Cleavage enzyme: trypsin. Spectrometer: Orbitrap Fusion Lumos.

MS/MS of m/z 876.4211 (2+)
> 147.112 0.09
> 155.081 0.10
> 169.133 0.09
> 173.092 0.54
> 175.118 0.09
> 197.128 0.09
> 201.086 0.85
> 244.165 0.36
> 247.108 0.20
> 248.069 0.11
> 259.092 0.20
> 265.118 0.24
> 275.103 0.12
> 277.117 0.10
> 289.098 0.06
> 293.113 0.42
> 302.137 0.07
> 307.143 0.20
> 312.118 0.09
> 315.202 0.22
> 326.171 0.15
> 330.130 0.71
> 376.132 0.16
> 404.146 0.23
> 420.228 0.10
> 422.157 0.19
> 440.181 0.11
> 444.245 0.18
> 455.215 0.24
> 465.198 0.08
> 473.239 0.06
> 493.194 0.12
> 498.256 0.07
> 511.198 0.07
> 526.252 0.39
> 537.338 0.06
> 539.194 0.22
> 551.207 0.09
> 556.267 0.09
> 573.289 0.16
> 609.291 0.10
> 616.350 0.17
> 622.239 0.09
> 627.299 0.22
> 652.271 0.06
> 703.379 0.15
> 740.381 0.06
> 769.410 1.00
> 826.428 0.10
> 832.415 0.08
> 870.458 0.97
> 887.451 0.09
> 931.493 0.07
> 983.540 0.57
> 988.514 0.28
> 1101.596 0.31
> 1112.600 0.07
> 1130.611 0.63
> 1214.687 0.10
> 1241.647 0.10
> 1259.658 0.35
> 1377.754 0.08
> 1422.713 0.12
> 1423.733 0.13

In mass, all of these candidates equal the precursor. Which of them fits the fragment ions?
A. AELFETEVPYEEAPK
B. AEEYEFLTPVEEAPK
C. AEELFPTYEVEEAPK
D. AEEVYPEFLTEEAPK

B
Matched b and y ions per candidate: 6 for A, 15 for B, 8 for C and 8 for D.

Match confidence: firm
Labelled peaks:
769.410 y7+
870.458 y8+
201.086 b2+
330.130 b3+
1130.611 y10+
983.540 y9+
173.092 a2+
293.113 int(EY)
526.252 int(PVEEA)
244.165 y2+
1259.658 y11+
455.215 int(PVEE)
265.118 int(EY-CO)
404.146 int(EEY-H2O)
315.202 y3+
259.092 int(EE)
422.157 int(EEY)
444.245 y4+
573.289 y5+
326.171 int(PVE)
275.103 int(EY-H2O)
493.194 b4+
1422.713 y12+
440.181 int(YEF)
277.117 int(EF)
1241.647 y11-H2O+
556.267 y5-NH3+
622.239 b5+
197.128 int(PV)
147.112 y1+
312.118 b3-H2O+
169.133 int(PV-CO)
465.198 a4+
302.137 a3+
1112.600 y10-H2O+